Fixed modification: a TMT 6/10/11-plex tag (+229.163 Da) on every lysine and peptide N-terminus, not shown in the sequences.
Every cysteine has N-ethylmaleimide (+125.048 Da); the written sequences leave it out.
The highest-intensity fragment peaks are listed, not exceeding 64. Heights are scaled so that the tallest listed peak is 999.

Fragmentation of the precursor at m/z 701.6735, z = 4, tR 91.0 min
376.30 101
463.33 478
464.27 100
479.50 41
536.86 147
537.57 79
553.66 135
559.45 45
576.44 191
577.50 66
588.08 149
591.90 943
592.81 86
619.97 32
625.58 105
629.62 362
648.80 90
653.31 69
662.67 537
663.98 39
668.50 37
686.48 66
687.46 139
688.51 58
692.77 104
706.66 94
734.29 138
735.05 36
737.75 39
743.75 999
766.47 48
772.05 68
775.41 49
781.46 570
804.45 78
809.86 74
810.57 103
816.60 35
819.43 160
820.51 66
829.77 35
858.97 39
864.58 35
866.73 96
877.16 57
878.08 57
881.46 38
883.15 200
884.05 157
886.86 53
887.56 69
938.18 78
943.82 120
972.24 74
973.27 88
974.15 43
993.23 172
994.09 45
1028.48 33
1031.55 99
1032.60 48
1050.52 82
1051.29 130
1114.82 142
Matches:
1. QKLEDKVEDLVDQLSK: 99%
PTMs: only the fixed ones; Monoisotopic mass: 2802.6514 Da; Precursor mass error: +4.8 ppm; Explained intensity: 67%; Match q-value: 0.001; Taxon: Mus musculus; Order not fixed by the main ion series: Q1-D5, K6-E8
Assignments: 376.30 = y1 | 463.33 = y2 | 464.27 = y2 M+1 | 536.86 = b5 2+ | 553.66 = b8 3+ | 576.44 = y3 | 577.50 = y3 M+1 | 591.90 = b9 3+ | 629.62 = b10 3+ or y9-H2O 2+ | 662.67 = b11 3+ | 686.48 = y4-H2O | 687.46 = y4-NH3 or a2 | 743.75 = b13 3+ | 781.46 = b14 3+ | 819.43 = y5 | 829.77 = b8 2+ | 866.73 = y11 2+ | 878.08 = b9-H2O 2+ | 943.82 = b10 2+ | 993.23 = b11 2+ | 1031.55 = y7 | 1032.60 = y7 M+1 | 1050.52 = b12 2+ | 1114.82 = b13 2+

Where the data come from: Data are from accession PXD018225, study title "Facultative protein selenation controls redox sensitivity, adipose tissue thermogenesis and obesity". Source organism: Mus musculus. The proteins were cleaved with trypsin. The peptide ions were fragmented by CID; the mass spectrometer was LTQ Orbitrap Velos. Expect fragment mass errors of up to 0.5 m/z.